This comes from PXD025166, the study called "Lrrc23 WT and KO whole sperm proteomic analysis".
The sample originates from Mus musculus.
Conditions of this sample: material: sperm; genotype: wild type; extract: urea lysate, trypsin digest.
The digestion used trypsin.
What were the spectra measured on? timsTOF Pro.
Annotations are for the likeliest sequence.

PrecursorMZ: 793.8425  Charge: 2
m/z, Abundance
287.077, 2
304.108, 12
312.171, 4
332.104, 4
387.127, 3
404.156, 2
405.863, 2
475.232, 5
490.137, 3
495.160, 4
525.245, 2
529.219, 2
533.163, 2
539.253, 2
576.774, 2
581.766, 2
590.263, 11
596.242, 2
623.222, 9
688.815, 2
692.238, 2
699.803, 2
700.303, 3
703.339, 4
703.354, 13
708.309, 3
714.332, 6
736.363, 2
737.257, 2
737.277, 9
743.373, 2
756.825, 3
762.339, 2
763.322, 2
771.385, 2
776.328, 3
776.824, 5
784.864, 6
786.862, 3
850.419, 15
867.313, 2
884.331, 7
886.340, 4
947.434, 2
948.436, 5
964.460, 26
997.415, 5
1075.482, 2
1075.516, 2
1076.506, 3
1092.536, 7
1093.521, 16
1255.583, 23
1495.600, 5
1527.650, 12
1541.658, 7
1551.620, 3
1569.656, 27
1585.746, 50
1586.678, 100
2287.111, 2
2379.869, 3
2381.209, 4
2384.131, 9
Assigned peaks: {"1586.678": "precursor", "964.460": "y7", "1255.583": "y9", "850.419": "y6", "703.354": "y5", "304.108": "a2", "590.263": "y4", "623.222": "b4", "884.331": "b6", "997.415": "b7", "332.104": "b2", "495.160": "b3", "708.309": "y10 2+", "700.303": "y10-NH3 2+ isotope", "1075.482": "y8-NH3", "947.434": "y7-NH3", "699.803": "y10-NH3 2+", "867.313": "b6-NH3"}
First choice: [Carbamidomethyl]-NC[Carbamidomethyl]YQNFLDYHR
Confidence in the match: fairly confident
Mods: carbamidomethylation on the N-terminus and carbamidomethylation on C2; Chemical formula: C69H95N21O21S; Calculated monoisotopic mass: 1585.6732 Da; Precursor error: -1.7 ppm; Matched intensity: 49%; Bonds covered: 7 of 10; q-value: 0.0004; Protein: Cytochrome c oxidase subunit 6B2 (Cox6b2, Q80ZN9); Location: 31-41; Protein's organism: Mus musculus; Neutral mass: 1585.670 Da